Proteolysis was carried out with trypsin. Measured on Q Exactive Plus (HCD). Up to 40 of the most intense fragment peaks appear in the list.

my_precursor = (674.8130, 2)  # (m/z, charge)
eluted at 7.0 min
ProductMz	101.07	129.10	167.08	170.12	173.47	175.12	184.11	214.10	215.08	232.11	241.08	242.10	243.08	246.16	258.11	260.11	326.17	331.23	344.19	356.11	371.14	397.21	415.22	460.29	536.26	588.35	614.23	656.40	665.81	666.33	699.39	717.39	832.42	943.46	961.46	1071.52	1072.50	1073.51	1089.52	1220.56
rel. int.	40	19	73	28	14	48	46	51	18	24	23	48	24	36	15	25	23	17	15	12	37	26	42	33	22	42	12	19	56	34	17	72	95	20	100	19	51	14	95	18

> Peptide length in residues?
10 residues.

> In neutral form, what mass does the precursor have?
With 1.00728 as the proton mass, (m/z − 1.00728) × 2 = 1347.611 Da.

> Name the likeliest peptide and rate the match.
  QMQEDEQK[+86.0368]AR, 0.90

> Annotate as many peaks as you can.
y7: 961.46
y6: 832.42
y8: 1089.52
y5: 717.39
precursor-18(2+): 665.81
y8-17: 1072.50
y1: 175.12
b2-18: 242.10
y4: 588.35
a1: 101.07
b3-17: 371.14
y2: 246.16
y3: 460.29
b2: 260.11
a2: 232.11
b2-17: 243.08
y8-18(2+): 536.26
y7-18: 943.46
y8-18: 1071.52
y9: 1220.56
y5-18: 699.39
int QE: 258.11
b5-18: 614.23

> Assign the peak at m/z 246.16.
Ion: y2. m/z: 246.16. Corresponds to the last 2 residues (AR), charge 1+.

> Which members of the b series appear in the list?
b2.

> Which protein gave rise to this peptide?
Paralemmin-1 (Palm, Q9Z0P4), residues 73 to 82.